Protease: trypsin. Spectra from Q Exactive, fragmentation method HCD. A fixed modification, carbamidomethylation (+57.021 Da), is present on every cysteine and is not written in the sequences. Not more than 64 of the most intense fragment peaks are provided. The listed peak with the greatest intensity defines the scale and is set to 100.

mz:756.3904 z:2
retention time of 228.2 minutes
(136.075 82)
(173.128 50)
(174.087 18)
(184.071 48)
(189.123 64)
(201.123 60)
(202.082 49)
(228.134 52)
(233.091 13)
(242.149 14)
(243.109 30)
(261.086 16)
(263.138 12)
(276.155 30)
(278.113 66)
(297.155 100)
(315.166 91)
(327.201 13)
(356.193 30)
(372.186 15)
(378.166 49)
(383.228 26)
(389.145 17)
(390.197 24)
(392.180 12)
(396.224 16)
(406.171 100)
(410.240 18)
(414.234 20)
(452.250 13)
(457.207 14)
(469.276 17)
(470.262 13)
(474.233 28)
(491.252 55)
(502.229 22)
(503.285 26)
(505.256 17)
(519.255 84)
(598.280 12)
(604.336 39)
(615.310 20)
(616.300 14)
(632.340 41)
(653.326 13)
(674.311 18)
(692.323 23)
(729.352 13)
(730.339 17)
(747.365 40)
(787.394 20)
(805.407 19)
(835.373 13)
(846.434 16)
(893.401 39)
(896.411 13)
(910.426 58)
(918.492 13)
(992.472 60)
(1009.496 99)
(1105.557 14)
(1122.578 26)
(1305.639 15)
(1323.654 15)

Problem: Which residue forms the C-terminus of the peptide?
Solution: G, that is, glycine.

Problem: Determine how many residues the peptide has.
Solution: 13 residues long.

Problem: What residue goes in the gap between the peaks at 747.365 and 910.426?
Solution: Difference 163.061, in line with tyrosine (Y) (residue mass 163.063).

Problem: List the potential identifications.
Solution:
  YNQLLDYVINSLG: 0.99

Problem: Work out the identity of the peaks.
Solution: imm Y 136.075; int. SL-CO 173.128; int. NS-CO 174.087; int. NS-H2O 184.071; y2 189.123; int. SL 201.123; int. NS 202.082; int. IN 228.134; int. QL 242.149; int. NQ 243.109; b2-NH3 261.086; int. YV 263.138; y3 276.155; b2 278.113; int. INS-H2O 297.155; int. INS 315.166; int. VIN 327.201; int. NQL 356.193; y4-H2O 372.186; int. DYV 378.166; b3-NH3 389.145; y4 390.197; int. LDY 392.180; b3 406.171; int. VINS 414.234; int. NQLL 469.276; int. QLLD 470.262; int. LDYV 491.252; b4-NH3 502.229; y5 503.285; b4 519.255; b5-NH3 615.310; b5 632.340; b6-H2O 729.352; b6-NH3 730.339; b6 747.365; b7-NH3 893.401; b7 910.426; b8-NH3 992.472; b8 1009.496; b9-NH3 1105.557; b9 1122.578; b11-H2O 1305.639; b11 1323.654